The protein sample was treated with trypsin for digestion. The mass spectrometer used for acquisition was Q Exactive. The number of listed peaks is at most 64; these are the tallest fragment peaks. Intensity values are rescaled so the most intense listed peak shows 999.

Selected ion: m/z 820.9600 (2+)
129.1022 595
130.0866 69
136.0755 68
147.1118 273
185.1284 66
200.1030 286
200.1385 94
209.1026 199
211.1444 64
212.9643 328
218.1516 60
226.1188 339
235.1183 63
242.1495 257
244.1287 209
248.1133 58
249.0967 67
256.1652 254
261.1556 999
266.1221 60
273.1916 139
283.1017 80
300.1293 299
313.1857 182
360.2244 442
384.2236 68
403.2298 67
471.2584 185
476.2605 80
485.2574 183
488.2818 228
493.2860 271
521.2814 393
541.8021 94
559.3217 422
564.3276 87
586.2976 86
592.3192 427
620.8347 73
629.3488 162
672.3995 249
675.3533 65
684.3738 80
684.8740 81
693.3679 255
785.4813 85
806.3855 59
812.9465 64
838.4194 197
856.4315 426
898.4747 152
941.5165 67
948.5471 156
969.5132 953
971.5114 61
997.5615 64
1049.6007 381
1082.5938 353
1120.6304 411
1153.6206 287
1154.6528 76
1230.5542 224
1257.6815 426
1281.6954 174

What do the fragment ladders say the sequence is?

A neutral mass of 1639.905 Da follows from the precursor at m/z 820.9600 with charge 2+.

y series, read from the C-terminus, starting from water plus a proton (19.018):
y1 147.1118: +128.0940 = K
y2 261.1556: +114.0438 = N
y3 360.2244: +99.0688 = V
y4 488.2818: +128.0574 = Q
y5 559.3217: +71.0399 = A
y6 672.3995: +113.0778 = L/I
y7 785.4813: +113.0818 = L/I
y8 948.5471: +163.0658 = Y
y9 1049.6007: +101.0536 = T
y10 1120.6304: +71.0297 = A
y11 1257.6815: +137.0511 = H
Delta (MH+ - last y): 383.23 = an unread stretch

With a proton (1.007) as the starting point, the b ladder from the N-terminus reads:
b(n) 256.1652: +255.1579 = a gap that fits R + V (order open)
b(n) 384.2236: +128.0584 = Q
b(n) 521.2814: +137.0578 = H
b(n) 592.3192: +71.0378 = A
b(n) 693.3679: +101.0487 = T
b(n) 856.4315: +163.0636 = Y
b(n) 969.5132: +113.0817 = L/I
b(n) 1082.5938: +113.0806 = L/I
b(n) 1153.6206: +71.0268 = A
b(n) 1281.6954: +128.0748 = Q
(MH+ - H2O) less the final b ion: 341.21 = an unread stretch

Reading, N- to C-terminus: [255.1579]QHATYLLAQVNK (unresolved stretches are given as masses). Leu and Ile weigh the same, so both are written L.

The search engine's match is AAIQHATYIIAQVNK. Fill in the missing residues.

The gap of 255.1579 is AAI, calculated 255.158.
Total: 1639.905 Da calculated, 1639.905 Da from the precursor.

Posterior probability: 99%
Peak labels:
mz,ion
129.10,y1-H2O
130.09,y1-NH3
136.08,immonium Y
147.11,y1
185.13,internal AI
200.10,internal AQ
209.10,internal HA
242.15,internal IQ
244.13,y2-NH3
256.17,b3
261.16,y2
266.12,internal QH
313.19,internal AIQ
360.22,y3
384.22,b4
471.26,y4-NH3
476.26,b9-H2O 2+
485.26,b9 2+
488.28,y4
493.29,a5
521.28,b5
541.80,b10 2+
559.32,y5
564.33,a6
592.32,b6
620.83,y11-NH3 2+
629.35,y11 2+
672.40,y6
675.35,b7-H2O
684.37,y12-H2O 2+
684.87,y12-NH3 2+
693.37,b7
785.48,y7
838.42,b8-H2O
856.43,b8
941.52,a9
948.55,y8
969.51,b9
1049.60,y9
1082.59,b10
1120.63,y10
1153.62,b11
1257.68,y11
1281.70,b12